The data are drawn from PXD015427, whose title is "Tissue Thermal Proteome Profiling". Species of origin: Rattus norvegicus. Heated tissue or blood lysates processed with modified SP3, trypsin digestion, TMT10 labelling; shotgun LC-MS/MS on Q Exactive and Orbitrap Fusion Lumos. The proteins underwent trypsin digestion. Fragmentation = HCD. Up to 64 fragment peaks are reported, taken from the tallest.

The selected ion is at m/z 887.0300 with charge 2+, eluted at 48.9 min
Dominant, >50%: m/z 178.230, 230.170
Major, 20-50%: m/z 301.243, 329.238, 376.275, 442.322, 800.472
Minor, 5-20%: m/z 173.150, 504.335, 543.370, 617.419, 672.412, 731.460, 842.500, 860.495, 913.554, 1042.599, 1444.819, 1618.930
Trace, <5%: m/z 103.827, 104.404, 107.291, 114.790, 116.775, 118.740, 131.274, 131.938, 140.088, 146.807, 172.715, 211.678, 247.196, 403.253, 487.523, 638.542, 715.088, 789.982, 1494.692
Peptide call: [TMT6plex]-VLTEQIENLQK[TMT6plex] - 99%
Mods: a TMT 6/10/11-plex tag on the N-terminus and a TMT 6/10/11-plex tag on K11
Elemental formula: C73[13C]8H139N17[15N]2O24
Calculated mass: 1772.0449 Da
Mass error: +0.3 ppm
Matched intensity: 64%
Bonds covered: 10 of 10
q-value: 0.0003
Source protein: Unconventional myosin-IXa (Myo9a, Q9Z1N3)
Position in protein: 2421-2431
Organism: Rattus norvegicus
Observed mass: 1772.045 Da
Residues whose order the peaks leave open: none
Identified fragments:
* 230.170 = tag ion
* 301.243 = a(1)
* 329.238 = b(1)
* 376.275 = y(1)
* 442.322 = b(2)
* 504.335 = y(2)
* 543.370 = b(3)
* 617.419 = y(3)
* 672.412 = b(4)
* 731.460 = y(4)
* 800.472 = b(5)
* 842.500 = y(5)-18
* 860.495 = y(5)
* 913.554 = b(6)
* 1042.599 = b(7)
* 1444.819 = y(10)